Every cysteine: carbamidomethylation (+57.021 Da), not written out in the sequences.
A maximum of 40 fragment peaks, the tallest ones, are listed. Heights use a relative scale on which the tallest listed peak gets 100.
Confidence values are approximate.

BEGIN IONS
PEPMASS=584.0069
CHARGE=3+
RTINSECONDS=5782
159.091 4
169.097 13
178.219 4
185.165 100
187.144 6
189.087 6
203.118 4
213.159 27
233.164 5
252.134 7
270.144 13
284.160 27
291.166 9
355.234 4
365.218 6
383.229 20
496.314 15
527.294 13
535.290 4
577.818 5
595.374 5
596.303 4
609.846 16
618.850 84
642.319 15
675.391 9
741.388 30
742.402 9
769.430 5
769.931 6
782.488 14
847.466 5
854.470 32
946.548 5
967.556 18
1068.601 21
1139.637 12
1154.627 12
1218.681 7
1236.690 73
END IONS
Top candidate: VISTIPATLLVDHVGSK
Match confidence: confident, 99%
Modified residues: none
Monoisotopic mass: 1749.0036 Da
Matched intensity: 82%
Cleavages seen: 11 of 16
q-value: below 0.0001
From protein: Solute carrier family 2, facilitated glucose transporter member 12 (SLC2A12, Q8TD20)
Species: Homo sapiens
Observed mass: 1748.999 Da
Peak annotations: 169.10: int(PA); 185.17: a2; 189.09: int(ST); 213.16: b2; 252.13: int(PAT-18); 270.14: int(PAT); 291.17: y3; 383.23: b4-18; 496.31: b5-18; 527.29: y5; 609.85: y12-18(2+); 618.85: y12(2+); 642.32: y6; 675.39: y13(2+); 741.39: y7; 769.43: y15(2+); 769.93: y15(2+) M+1; 854.47: y8; 967.56: y9; 1068.60: y10; 1139.64: y11; 1218.68: y12-18; 1236.69: y12

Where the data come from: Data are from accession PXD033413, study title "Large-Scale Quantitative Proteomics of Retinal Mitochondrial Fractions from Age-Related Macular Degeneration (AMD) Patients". Origin (species): Homo sapiens. Recorded for this sample: material: retinal pigment epithelium, organelle-enriched fraction; clinical group: early AMD (Minnesota Grading System stage 2). Protease: trypsin. Data were collected on Orbitrap Fusion Lumos.